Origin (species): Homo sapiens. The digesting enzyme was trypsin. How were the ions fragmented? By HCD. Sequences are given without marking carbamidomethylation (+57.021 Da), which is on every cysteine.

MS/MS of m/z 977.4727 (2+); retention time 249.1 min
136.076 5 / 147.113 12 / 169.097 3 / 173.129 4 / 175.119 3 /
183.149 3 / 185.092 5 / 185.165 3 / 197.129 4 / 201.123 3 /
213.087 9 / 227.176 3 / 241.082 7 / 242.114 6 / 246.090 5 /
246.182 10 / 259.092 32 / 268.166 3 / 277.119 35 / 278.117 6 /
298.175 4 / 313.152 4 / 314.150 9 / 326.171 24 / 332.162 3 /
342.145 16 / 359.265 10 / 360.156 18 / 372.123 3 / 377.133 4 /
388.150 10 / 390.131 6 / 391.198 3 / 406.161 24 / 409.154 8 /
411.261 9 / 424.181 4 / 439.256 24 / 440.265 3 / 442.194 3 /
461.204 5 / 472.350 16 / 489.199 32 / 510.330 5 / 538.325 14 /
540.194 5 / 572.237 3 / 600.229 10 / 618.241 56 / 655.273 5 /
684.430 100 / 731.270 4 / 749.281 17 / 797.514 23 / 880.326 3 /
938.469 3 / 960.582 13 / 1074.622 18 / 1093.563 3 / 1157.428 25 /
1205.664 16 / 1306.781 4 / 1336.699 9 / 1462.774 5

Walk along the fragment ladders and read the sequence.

The precursor appears at m/z 977.4727 with charge 2+; its neutral mass is 1952.931 Da.

From the C-terminus, the y series, with water plus one proton (19.018) as its origin:
y1 147.113: +128.095 = K
y2 246.182: +99.069 = V
y3 359.265: +113.083 = L/I
y4 472.350: +113.085 = L/I
y6 684.430: +212.080 = a gap (could be D + P, in either order)
y7 797.514: +113.084 = L/I
y8 960.582: +163.068 = Y
y9 1074.622: +114.040 = N
y10 1205.664: +131.042 = M
y11 1336.699: +131.035 = M
Last y ion to whole peptide (MH+): 617.24 = a stretch that the mass alone does not identify

b fragments, read from the N-terminus, starting with one proton (1.007):
b2 213.087: +212.080 = a gap (could be D + P, in either order)
b3 360.156: +147.069 = F
b4 489.199: +129.043 = E
b5 618.241: +129.042 = E
b6 749.281: +131.040 = M
b7 880.326: +131.045 = M
b9 1157.428: +277.102 = a gap (could be N + Y, in either order)

So far the sequence reads <212.080>FEEMMNYL<212.080>LLVK, with masses in place of the unread parts. Any L could be I.

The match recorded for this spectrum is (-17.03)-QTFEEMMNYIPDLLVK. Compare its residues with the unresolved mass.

Gap 212.080 -> (-17.03)-QT (212.080)
Gap 212.080 -> PD (212.080)
The whole peptide comes to 1952.926 Da, against 1952.931 measured.

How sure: almost certain
Assignments:
* 147.113 = y1
* 246.182 = y2
* 359.265 = y3
* 472.350 = y4
* 684.430 = y6
* 797.514 = y7
* 960.582 = y8
* 1074.622 = y9
* 1205.664 = y10
* 1336.699 = y11
* 213.087 = b2
* 360.156 = b3
* 489.199 = b4
* 618.241 = b5
* 749.281 = b6
* 880.326 = b7
* 1157.428 = b9
* 342.145 = b3-H2O
* 600.229 = b5-H2O
* 731.270 = b6-H2O
* 185.092 = a2
* 332.162 = a3
* 461.204 = a4
* 227.176 = int. LL
* 241.082 = int. EE-H2O
* 246.090 = int. MN
* 259.092 = int. EE
* 277.119 = int. FE
* 326.171 = int. IPD
* 372.123 = int. EEM-H2O
* 377.133 = int. MMN
* 388.150 = int. FEE-H2O
* 390.131 = int. EEM
* 391.198 = int. NYI
* 406.161 = int. FEE
* 409.154 = int. MNY
* 439.256 = int. IPDL
* 538.325 = int. PDLLV
* 540.194 = int. MMNY
* 136.076 = immonium Y